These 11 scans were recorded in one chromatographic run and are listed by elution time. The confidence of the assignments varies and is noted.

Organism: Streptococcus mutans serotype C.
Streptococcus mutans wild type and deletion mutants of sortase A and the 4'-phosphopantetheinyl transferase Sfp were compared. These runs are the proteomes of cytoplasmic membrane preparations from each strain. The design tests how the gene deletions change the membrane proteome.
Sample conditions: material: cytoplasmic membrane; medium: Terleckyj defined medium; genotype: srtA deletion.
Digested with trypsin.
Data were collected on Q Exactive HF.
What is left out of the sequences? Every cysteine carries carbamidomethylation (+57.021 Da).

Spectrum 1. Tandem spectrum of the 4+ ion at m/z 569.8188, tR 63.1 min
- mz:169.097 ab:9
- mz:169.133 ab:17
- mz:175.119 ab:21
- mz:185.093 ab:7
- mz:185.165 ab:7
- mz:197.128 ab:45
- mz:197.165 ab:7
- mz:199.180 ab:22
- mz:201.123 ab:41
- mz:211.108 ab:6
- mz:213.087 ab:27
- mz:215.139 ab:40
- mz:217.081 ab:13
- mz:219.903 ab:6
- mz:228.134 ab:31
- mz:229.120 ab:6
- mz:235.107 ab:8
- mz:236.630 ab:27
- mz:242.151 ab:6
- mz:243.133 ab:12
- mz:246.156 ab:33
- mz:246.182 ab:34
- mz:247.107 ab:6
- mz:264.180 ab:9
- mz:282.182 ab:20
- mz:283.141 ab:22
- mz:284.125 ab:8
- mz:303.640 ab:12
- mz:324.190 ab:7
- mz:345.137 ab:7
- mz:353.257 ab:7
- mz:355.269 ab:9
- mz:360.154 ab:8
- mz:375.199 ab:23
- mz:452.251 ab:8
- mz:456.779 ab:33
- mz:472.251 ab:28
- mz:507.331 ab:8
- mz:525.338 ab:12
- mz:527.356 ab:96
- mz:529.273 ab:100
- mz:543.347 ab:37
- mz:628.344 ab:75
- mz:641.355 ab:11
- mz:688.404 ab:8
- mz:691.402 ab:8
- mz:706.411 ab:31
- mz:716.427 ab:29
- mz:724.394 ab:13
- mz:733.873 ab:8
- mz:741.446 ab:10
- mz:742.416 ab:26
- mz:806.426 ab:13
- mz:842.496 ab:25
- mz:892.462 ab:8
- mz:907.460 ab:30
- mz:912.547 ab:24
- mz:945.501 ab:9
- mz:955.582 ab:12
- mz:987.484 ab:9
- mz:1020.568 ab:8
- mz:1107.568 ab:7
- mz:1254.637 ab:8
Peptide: none found

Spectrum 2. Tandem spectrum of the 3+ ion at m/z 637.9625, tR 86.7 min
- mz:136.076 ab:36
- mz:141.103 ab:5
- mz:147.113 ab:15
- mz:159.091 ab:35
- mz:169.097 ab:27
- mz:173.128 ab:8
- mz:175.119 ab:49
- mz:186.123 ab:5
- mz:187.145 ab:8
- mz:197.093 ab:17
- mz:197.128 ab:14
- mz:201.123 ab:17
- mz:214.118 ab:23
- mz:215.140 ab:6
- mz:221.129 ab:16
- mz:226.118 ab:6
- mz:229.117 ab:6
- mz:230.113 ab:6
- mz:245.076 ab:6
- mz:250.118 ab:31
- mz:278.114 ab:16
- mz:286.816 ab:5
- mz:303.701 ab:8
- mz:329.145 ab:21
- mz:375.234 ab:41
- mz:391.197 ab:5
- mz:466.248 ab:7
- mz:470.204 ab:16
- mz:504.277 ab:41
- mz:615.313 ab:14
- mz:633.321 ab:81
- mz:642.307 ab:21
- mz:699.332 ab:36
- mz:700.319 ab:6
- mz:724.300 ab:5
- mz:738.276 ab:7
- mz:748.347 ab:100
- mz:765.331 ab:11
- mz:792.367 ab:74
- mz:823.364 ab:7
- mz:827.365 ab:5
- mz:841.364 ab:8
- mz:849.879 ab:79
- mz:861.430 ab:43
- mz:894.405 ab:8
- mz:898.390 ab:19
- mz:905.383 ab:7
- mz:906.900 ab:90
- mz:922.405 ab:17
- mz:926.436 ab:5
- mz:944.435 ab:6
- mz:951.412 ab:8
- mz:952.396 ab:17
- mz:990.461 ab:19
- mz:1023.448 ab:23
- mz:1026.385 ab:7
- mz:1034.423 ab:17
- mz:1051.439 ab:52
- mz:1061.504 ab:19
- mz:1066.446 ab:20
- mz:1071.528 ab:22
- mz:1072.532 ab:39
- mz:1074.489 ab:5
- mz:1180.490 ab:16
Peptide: unknown

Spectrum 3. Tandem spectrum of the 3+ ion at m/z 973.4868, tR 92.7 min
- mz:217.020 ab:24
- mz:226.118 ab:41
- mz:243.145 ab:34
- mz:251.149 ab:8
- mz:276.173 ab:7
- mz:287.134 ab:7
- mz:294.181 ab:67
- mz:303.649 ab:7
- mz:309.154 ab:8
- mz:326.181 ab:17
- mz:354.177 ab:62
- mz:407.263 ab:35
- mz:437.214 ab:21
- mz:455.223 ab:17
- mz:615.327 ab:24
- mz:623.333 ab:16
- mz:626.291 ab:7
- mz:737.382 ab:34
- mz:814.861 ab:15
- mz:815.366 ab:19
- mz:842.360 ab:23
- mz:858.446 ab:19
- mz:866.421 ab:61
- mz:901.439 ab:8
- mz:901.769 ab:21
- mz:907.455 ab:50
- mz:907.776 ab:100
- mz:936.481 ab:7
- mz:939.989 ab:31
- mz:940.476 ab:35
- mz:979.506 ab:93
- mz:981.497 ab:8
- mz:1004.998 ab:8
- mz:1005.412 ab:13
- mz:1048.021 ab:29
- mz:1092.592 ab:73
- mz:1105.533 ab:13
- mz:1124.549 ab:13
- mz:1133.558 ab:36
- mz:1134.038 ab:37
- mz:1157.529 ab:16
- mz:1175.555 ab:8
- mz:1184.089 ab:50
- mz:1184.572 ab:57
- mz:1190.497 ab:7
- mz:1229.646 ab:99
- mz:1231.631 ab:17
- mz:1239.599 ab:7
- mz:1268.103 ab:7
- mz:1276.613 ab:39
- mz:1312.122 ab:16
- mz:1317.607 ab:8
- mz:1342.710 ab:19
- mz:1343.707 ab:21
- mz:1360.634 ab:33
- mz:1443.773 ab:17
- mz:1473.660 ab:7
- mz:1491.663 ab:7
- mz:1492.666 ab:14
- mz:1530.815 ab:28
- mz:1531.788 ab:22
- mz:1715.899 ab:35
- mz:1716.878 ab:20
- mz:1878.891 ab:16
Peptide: no confident match

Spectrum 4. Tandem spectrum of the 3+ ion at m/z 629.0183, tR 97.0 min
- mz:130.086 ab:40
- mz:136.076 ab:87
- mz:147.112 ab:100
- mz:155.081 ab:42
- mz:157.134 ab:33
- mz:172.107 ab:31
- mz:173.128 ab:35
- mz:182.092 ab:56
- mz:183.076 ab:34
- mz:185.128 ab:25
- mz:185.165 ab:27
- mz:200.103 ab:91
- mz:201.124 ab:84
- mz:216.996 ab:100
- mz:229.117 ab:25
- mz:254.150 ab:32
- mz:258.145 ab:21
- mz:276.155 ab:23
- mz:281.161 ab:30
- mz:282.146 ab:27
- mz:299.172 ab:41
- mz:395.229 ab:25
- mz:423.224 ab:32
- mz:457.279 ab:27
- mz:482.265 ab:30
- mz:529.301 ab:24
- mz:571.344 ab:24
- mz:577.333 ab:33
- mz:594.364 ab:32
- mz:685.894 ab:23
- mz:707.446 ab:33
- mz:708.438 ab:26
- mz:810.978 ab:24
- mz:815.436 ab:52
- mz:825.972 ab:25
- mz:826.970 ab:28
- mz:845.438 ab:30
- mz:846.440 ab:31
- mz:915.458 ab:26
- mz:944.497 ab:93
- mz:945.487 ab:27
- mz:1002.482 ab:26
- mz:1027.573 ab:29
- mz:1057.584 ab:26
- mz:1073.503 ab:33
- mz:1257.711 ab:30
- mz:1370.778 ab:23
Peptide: not identified

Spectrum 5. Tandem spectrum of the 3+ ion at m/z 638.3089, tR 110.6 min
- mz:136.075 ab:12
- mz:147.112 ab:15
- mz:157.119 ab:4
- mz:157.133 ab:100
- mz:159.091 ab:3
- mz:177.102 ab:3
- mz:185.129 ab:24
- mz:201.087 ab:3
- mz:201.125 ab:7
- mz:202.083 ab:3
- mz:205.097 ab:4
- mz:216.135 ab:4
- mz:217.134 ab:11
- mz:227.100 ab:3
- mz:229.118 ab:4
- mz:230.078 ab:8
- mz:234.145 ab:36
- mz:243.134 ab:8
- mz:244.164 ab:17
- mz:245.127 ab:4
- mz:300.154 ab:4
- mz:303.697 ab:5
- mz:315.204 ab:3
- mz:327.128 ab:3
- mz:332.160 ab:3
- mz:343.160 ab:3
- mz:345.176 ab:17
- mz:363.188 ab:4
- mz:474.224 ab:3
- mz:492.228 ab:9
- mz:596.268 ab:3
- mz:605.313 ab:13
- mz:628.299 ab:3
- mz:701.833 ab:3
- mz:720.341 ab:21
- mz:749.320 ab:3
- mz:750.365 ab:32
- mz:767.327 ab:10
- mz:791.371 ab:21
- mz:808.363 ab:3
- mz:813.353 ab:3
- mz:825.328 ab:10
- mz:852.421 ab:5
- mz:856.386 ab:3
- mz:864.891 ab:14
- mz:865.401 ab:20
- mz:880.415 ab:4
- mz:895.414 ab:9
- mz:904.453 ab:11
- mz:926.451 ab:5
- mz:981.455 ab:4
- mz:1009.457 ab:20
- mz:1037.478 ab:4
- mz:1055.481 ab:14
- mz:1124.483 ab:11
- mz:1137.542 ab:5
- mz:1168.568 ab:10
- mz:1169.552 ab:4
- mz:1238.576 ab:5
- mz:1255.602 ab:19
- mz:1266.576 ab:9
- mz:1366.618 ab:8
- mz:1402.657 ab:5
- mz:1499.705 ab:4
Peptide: no reliable match

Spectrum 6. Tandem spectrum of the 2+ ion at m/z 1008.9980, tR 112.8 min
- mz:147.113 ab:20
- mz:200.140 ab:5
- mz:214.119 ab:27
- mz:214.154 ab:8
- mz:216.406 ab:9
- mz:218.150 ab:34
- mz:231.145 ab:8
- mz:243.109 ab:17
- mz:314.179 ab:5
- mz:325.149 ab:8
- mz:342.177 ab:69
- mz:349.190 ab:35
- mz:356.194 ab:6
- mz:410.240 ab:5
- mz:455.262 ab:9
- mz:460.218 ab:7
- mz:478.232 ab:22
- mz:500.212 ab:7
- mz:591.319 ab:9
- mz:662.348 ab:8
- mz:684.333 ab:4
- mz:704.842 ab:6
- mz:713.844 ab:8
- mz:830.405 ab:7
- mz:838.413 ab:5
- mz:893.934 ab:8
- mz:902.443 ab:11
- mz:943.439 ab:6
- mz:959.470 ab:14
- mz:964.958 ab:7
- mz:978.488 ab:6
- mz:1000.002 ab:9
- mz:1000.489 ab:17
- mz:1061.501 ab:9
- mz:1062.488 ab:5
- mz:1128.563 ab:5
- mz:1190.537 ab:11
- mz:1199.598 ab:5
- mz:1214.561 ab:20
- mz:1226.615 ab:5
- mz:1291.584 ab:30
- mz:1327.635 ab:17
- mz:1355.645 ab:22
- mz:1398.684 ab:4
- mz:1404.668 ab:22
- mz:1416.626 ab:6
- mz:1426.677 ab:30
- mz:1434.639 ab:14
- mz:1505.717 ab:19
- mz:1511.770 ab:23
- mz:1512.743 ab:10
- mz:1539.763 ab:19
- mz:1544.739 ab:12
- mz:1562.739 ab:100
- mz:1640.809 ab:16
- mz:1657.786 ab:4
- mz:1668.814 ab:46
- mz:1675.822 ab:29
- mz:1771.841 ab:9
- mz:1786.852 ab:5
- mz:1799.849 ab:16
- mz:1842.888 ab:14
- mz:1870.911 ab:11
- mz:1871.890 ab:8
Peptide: none found

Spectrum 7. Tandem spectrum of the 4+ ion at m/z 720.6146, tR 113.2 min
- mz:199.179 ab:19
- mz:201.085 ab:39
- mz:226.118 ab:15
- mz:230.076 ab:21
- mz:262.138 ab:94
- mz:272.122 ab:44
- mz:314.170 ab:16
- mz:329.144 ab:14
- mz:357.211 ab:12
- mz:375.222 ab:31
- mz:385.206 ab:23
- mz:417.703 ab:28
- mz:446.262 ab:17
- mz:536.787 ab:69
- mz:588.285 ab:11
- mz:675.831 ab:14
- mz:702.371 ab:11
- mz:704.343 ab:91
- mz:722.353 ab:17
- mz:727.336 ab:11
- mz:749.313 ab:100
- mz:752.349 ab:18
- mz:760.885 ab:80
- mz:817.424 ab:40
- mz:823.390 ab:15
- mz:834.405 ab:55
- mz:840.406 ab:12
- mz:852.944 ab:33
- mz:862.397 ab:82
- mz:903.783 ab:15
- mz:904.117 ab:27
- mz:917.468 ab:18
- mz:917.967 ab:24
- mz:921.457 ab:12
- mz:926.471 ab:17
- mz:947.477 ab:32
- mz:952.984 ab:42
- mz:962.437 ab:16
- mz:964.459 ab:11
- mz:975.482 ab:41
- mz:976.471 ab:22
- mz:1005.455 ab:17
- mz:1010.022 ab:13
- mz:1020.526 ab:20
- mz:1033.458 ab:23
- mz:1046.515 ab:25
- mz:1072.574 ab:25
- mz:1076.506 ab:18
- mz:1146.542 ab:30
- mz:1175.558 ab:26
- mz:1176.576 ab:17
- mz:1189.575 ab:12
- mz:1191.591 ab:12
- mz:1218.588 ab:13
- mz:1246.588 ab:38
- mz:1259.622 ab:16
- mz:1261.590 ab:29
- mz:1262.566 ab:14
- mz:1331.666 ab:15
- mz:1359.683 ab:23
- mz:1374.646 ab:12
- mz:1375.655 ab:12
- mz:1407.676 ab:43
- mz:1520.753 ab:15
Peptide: unidentified

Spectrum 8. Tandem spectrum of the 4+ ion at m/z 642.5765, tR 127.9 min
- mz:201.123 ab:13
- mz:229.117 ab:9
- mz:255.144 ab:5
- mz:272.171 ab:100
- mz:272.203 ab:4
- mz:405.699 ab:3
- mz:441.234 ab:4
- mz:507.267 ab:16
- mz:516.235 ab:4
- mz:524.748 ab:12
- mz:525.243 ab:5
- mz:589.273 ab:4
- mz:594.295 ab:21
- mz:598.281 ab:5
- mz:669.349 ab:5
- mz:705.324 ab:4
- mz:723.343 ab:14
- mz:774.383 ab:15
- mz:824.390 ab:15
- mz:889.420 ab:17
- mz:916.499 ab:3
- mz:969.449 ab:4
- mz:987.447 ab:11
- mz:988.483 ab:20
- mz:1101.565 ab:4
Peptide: unassigned
Several fragments fit a peptide of similar m/z: GNPTLEVEVYTESGAFGR (3+, m/z 642.65): 507.267 is y5; 594.295 is y6; 723.343 is y7; 824.390 is y8; 987.447 is y9

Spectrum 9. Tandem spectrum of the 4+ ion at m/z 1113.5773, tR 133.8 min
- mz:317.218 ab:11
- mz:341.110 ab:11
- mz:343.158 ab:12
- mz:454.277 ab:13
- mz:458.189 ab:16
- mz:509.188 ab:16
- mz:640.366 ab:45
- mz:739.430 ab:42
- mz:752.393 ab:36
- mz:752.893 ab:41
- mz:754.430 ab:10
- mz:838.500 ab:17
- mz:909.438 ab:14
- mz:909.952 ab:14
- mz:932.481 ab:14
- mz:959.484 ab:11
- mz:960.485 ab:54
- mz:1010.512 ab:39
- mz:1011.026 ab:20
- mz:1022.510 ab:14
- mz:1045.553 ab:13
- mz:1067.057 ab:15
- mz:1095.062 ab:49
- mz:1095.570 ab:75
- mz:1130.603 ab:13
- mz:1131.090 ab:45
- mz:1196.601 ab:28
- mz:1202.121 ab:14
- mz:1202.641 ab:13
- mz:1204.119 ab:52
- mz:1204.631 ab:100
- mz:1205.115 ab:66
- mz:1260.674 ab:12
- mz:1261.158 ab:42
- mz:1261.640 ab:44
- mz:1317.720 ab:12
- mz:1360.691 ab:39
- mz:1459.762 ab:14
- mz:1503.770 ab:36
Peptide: no reliable match

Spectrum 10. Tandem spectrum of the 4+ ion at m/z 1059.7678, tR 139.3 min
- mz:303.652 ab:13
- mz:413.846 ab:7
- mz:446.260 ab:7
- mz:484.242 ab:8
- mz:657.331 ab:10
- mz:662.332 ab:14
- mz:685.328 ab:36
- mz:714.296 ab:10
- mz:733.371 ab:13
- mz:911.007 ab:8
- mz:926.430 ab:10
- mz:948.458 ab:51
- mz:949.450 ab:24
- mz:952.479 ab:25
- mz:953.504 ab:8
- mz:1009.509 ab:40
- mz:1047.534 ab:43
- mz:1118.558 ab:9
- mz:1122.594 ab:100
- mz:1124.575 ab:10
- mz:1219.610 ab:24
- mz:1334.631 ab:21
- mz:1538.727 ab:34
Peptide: no confident match

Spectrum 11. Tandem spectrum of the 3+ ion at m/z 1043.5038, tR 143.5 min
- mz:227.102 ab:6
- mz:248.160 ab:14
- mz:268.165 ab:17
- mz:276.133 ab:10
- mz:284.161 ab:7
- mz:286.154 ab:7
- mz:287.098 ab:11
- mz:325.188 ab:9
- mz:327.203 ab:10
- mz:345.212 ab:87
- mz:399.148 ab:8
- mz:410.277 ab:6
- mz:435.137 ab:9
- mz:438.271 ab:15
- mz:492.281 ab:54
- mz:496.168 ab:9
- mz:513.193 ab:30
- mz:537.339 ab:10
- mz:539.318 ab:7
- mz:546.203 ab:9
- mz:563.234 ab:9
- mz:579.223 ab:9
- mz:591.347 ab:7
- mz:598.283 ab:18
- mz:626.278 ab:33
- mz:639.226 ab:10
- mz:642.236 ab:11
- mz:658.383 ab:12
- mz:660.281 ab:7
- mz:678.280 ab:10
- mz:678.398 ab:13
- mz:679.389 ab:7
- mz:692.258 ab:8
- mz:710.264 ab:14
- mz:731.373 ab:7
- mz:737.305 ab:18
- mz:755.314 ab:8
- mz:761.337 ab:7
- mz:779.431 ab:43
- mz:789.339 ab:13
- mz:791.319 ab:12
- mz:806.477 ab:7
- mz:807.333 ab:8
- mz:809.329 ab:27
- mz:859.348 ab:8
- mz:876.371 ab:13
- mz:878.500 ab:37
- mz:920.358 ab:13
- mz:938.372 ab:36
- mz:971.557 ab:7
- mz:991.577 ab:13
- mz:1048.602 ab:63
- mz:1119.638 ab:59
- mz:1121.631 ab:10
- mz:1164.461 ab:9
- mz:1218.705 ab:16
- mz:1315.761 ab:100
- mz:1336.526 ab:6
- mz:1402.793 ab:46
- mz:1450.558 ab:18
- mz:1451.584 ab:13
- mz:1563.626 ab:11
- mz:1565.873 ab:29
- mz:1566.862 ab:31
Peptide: no reliable match